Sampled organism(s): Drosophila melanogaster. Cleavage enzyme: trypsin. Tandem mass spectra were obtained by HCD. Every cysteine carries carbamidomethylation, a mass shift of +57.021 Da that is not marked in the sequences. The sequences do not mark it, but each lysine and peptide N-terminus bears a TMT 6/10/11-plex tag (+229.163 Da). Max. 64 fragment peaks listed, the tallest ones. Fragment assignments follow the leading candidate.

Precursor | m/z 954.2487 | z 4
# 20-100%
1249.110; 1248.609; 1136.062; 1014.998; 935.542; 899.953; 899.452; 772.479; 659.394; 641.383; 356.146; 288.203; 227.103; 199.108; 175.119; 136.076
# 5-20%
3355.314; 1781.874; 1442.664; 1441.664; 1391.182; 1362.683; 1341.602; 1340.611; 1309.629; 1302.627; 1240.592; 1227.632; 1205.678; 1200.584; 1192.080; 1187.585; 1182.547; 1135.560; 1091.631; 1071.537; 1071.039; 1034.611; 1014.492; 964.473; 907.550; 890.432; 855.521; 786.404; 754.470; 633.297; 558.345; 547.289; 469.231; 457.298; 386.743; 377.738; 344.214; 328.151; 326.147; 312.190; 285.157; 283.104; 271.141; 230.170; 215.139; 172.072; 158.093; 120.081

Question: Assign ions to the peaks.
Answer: [(175.119, "y1+"), (288.203, "y2+"), (1187.585, "y9+"), (786.404, "y12++"), (899.452, "y14++"), (1014.492, "y16++"), (1071.039, "y17++"), (1135.560, "y18++"), (1248.609, "y20++"), (344.214, "b1+"), (457.298, "b2+"), (558.345, "b3+"), (659.394, "b4+"), (772.479, "b5+"), (935.542, "b6+"), (1034.611, "b7+"), (1091.631, "b8+"), (1205.678, "b9+"), (158.093, "y1-NH3+"), (641.383, "b4-H2O+"), (754.470, "b5-H2O+"), (907.550, "a6+"), (172.072, "int(GN)"), (199.108, "int(PE-CO)"), (215.139, "int(IT)"), (227.103, "int(PE)"), (271.141, "int(VGN)"), (285.157, "int(GNL)"), (328.151, "int(TEP)"), (356.146, "int(PEE)"), (469.231, "int(LPEE)"), (120.081, "immonium F"), (136.076, "immonium Y"), (230.170, "cleaved tag"), (899.953, "y14++ iso1"), (1014.998, "y16++ iso1"), (1071.537, "y17++ iso1")]

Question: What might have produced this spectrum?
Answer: NITTLYVGNLPEEITEPELRDQFYQFGEIR (99%)

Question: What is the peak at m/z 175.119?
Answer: The peak at m/z 175.119 comes from y1+, that is, the last residue (R), charge 1+.

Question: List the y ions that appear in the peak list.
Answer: y1, y2, y9, y12, y14, y16, y17, y18 and y20.

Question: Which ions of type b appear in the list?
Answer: b1, b2, b3, b4, b5, b6, b7, b8 and b9.